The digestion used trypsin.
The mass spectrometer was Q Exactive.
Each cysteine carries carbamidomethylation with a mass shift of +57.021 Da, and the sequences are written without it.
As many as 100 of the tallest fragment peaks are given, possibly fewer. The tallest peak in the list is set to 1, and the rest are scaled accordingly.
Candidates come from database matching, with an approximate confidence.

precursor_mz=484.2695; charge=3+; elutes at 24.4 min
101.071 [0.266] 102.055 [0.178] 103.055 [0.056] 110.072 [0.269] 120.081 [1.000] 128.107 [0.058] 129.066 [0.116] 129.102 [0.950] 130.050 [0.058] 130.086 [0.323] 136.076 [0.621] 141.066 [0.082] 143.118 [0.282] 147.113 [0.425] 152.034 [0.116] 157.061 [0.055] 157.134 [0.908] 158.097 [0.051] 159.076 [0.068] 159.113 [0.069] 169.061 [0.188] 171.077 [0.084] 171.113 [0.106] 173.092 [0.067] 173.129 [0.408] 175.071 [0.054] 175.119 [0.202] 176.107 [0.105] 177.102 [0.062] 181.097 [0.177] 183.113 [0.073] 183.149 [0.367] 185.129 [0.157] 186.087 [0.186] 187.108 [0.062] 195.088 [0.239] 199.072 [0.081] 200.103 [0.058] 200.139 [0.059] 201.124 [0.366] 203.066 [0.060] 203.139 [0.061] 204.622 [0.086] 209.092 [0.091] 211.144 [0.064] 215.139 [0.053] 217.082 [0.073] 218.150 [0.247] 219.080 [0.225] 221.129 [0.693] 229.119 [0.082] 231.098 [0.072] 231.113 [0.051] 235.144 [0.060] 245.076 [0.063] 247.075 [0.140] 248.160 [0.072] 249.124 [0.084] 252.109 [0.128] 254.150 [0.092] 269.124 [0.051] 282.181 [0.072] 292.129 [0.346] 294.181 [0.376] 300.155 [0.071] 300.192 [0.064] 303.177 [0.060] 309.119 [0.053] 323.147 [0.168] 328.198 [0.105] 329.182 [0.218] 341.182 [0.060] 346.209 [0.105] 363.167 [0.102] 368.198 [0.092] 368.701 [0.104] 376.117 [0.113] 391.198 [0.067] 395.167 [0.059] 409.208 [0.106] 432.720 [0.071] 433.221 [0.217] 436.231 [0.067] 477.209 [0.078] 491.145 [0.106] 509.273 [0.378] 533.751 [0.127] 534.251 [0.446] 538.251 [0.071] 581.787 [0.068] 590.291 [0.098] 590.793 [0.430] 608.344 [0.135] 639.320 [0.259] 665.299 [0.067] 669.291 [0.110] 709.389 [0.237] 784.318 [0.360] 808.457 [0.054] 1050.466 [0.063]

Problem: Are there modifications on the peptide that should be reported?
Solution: No, nothing to report.

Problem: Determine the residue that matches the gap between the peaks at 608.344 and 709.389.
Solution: Between the peaks lies a gap of 101.045, matching threonine (T), for which the residue mass is 101.048.

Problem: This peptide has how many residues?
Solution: Residue count: 14.

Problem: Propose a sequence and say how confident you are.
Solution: GQGTLSVVTVYQAK [0.99]

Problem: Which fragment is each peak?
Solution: {"147.113": "y1+ +K", "218.150": "y2+ +A", "346.209": "y3+ +Q", "509.273": "y4+ +Y", "608.344": "y5+ +V", "709.389": "y6+ +T", "808.457": "y7+ +V", "186.087": "b2+ +GQ", "129.102": "y1-H2O+", "130.086": "y1-NH3+", "200.139": "y2-H2O+", "201.124": "y2-NH3+", "328.198": "y3-H2O+", "329.182": "y3-NH3+", "169.061": "b2-NH3+", "282.181": "int LSV-H2O", "300.192": "int LSV", "363.167": "int YQA", "391.198": "int VYQ", "101.071": "immonium Q", "136.076": "immonium Y"}
Looks chimeric with: ALDMEDFK/2 at m/z 484.72, with b2+ 185.129, y2+ 294.181, b3+ 300.155, y3+ 409.208, y4+ 538.251, y5+ 669.291, y6+ 784.318